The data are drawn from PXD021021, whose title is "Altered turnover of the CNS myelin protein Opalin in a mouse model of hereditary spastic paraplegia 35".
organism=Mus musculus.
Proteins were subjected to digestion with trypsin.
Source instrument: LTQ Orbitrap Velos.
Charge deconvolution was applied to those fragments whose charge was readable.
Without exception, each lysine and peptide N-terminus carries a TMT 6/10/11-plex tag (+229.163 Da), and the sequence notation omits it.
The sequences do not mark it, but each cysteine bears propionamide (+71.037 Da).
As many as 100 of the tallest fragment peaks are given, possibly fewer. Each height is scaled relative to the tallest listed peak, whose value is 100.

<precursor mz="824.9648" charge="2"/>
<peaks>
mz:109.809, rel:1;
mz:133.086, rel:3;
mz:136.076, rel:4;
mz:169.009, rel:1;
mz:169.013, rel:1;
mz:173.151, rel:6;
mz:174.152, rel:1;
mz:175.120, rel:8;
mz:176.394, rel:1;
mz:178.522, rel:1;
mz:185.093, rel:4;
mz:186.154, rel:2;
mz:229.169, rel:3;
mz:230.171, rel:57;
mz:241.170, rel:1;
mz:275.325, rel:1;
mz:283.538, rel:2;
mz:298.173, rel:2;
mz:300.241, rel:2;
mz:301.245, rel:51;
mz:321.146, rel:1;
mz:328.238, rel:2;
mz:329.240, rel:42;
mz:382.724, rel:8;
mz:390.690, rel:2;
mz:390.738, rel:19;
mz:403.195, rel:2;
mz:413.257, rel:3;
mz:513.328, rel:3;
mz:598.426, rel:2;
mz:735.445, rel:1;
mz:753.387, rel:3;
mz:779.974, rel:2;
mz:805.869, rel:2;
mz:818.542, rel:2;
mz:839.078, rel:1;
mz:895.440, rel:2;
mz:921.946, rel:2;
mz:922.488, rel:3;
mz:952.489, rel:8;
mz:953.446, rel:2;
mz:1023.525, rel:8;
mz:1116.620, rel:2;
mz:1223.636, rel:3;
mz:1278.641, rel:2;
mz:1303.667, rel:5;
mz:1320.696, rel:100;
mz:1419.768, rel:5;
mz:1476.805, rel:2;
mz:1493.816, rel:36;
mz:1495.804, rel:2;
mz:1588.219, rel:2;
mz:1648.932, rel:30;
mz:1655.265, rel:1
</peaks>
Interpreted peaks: 175.120 y1+, 753.387 y7+, 952.489 y10+, 1023.525 y11+, 1223.636 y13+, 1320.696 y14+, 329.240 b1+, 513.328 b3+, 1116.620 b10+, 403.195 y4-NH3+, 1303.667 y14-NH3+, 301.245 a1+, 1648.932 p+, 185.093 int(PS), 136.076 Y immonium, 230.171 whole tag
Ranked matches:
- VPSLAGAAGYISSAR: near certain, 99%
Mods: only the fixed ones | Chemical formula: C70[13C]4H122N19[15N]O22 | Calculated monoisotopic mass: 1647.9147 Da | Error: +0.2 ppm | Intensity explained: 71% | Bonds covered: 8 of 14